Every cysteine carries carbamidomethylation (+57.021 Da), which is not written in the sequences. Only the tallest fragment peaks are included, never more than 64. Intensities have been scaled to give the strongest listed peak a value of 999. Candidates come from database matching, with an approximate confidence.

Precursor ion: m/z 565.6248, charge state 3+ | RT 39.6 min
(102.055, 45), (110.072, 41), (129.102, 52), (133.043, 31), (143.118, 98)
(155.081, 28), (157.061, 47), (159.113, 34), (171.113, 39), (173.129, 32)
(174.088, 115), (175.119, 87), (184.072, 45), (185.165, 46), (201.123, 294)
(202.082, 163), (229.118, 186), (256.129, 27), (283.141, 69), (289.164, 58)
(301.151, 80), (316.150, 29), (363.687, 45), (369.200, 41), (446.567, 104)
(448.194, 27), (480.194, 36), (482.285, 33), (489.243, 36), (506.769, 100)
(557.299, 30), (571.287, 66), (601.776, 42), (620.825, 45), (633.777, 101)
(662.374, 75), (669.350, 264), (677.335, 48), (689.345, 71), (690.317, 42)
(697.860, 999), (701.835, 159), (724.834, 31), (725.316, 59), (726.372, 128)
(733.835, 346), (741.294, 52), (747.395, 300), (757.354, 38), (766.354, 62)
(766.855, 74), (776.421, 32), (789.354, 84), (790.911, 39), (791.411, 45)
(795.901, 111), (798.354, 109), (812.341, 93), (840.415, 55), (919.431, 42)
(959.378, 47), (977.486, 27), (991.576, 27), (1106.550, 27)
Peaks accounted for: {"697.86": "y12^2+", "747.40": "y13^2+", "669.35": "y11^2+", "202.08": "b2", "174.09": "a2", "506.77": "y8^2+", "175.12": "y1", "301.15": "b3", "689.35": "y12-NH3^2+", "283.14": "b3-H2O", "571.29": "y9^2+", "289.16": "y2", "184.07": "b2-H2O", "102.06": "imm(E)", "791.41": "y14^2+ iso1", "620.83": "y10^2+", "790.91": "y14^2+", "155.08": "int(GP)"}
Best hit: NSVGPVENRPLNENR (confidence 0.99)
Modified residues: none
Mass error: +1.8 ppm
Matched intensity: 45%
Bond coverage: 9 of 14
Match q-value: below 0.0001
Observed mass: 1693.853 Da
Likely co-fragmented peptide: VESLCEHNPM[+15.9949]LGHR (3+, m/z 565.60): b2 229.12, b3 316.15, y3 369.20, y4 482.29, y6 726.37, y7 840.42

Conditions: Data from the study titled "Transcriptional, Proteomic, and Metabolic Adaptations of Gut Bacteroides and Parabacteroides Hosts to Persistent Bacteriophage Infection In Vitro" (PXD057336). Digestion was done with trypsin. The instrument was Orbitrap Exploris 480, and the fragmentation method was HCD.